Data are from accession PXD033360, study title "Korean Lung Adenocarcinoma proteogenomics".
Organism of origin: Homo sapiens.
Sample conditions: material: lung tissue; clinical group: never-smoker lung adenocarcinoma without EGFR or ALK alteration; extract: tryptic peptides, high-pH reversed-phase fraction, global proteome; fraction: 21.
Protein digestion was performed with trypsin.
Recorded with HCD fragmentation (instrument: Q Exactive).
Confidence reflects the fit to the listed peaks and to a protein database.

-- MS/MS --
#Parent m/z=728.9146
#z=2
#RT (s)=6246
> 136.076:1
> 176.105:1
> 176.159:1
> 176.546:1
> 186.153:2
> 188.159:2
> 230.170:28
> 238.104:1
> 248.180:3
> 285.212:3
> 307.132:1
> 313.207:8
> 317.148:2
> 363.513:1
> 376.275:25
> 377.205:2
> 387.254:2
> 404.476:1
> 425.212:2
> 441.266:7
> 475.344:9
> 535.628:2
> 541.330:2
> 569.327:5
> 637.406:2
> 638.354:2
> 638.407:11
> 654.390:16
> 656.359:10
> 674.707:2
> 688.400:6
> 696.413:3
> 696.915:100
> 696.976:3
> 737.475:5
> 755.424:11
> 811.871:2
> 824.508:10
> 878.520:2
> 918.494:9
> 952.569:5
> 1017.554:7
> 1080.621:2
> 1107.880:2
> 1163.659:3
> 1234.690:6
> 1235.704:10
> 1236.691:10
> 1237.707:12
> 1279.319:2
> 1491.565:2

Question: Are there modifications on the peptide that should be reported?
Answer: Yes, this peptide carries a TMT 6/10/11-plex tag on the N-terminus, oxidation on M1 and a TMT 6/10/11-plex tag on K8.

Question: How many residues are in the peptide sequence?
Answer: The peptide is 8 residues long.

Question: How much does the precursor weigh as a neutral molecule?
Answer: The m/z less the proton mass (1.00728), all multiplied by 2, is 1455.815 Da.

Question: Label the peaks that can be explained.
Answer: [(376.275, "y1"), (475.344, "y2"), (638.407, "y3"), (737.475, "y4"), (824.508, "y5"), (952.569, "y6"), (1080.621, "y7"), (377.205, "b1"), (441.266, "b2-CH4SO"), (569.327, "b3-CH4SO"), (656.359, "b4-CH4SO"), (755.424, "b5-CH4SO"), (918.494, "b6-CH4SO"), (1017.554, "b7-CH4SO"), (696.915, "precursor-CH4SO 2+"), (136.076, "imm. Y"), (230.170, "tag ion")]

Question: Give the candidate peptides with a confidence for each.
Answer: [+229.1629]-M[+15.9949]QQSVYVK[+229.1629]
Match confidence: confident, 99%

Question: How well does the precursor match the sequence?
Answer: Theory gives m/z 728.9153; the error is then -1.0 ppm.

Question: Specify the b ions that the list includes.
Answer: b1.

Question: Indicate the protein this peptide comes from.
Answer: Kinectin (KTN1, Q86UP2), residues 671 to 678.

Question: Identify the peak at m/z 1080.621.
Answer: Peak at m/z 1080.621, assigned y7: the last 7 residues (QQSVYVK), charge 1+.